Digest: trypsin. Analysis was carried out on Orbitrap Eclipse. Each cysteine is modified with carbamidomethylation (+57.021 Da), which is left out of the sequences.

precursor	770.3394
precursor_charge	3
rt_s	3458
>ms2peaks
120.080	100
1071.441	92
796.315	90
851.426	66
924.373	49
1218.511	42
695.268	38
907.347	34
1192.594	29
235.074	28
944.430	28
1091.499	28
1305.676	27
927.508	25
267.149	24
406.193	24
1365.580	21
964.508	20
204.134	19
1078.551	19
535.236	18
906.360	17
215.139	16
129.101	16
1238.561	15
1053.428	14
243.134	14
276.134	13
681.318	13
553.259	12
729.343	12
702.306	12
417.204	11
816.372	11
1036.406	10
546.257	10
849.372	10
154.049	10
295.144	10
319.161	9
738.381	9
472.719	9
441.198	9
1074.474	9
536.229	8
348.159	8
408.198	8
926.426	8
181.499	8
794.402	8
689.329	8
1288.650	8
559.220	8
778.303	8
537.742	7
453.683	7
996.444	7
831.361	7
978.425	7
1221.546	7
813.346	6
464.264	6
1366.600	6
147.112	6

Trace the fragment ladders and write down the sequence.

The precursor's neutral mass is 2307.996 Da, given m/z 770.3394 and charge 3+.

y series read C-terminus first; origin at water plus a proton (19.018):
y1 147.112: +128.094 = K
y2 204.134: +57.022 = G
y3 319.161: +115.027 = D
y4 406.193: +87.032 = S
y5 535.236: +129.043 = E
y6 695.268: +160.032 = C(+57.02)
y7 796.315: +101.047 = T
y8 924.373: +128.058 = Q
y9 1071.441: +147.068 = F
y10 1218.511: +147.070 = F
y11 1365.580: +147.069 = F
Taking the last y ion from MH+ leaves 943.42 = an open gap

b ladder as read from the N-terminus, with a proton (1.007) as the base:
b2 243.134: +242.127 = a gap that could be E + L/I, or K + N
b? 729.343: +486.209 = an open gap
b? 816.372: +87.029 = S
b? 944.430: +128.058 = Q
b? 1091.499: +147.069 = F
b? 1238.561: +147.062 = F

Putting the steps together: <gap 242.127><gap 486.209>SQFFFQTCESDGK. This is not a full sequence.

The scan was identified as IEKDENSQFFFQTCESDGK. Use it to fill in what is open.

- IE: calculated 242.127, observed 242.127
- KDEN: calculated 486.207, observed 486.209
The whole peptide comes to 2307.995 Da, against 2307.996 measured.

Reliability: secure, 99%
Matched peaks: Imm-F (120.08) | y1-H2O (129.10) | y1 (147.11) | y2 (204.13) | a2 (215.14) | b2 (243.13) | internal FF-CO (267.15) | internal QF (276.13) | internal FF (295.14) | y3 (319.16) | y4 (406.19) | y8-H2O++ (453.68) | b8++ (472.72) | y5 (535.24) | y9++ (536.23) | b9-NH3++ (537.74) | b9++ (546.26) | y6 (695.27) | b6 (729.34) | y7-H2O (778.30) | y7 (796.32) | b7 (816.37) | y8-H2O (906.36) | y8-NH3 (907.35) | y8 (924.37) | b8-H2O (926.43) | b8 (944.43) | y9 (1071.44) | b9-NH3 (1074.47) | b9 (1091.50) | y10 (1218.51) | b10-NH3 (1221.55) | b10 (1238.56) | y11 (1365.58)
Likely interfering peptide: SM[Oxidation]LNNLGLQNYEK [z=2] - b2 (235.07) | b3 (348.16) | y4 (553.26) | y5 (681.32) | b6 (689.33) | y6 (794.40) | y7 (851.43) | y8 (964.51) | y9 (1078.55) | y10 (1192.59) | y11 (1305.68)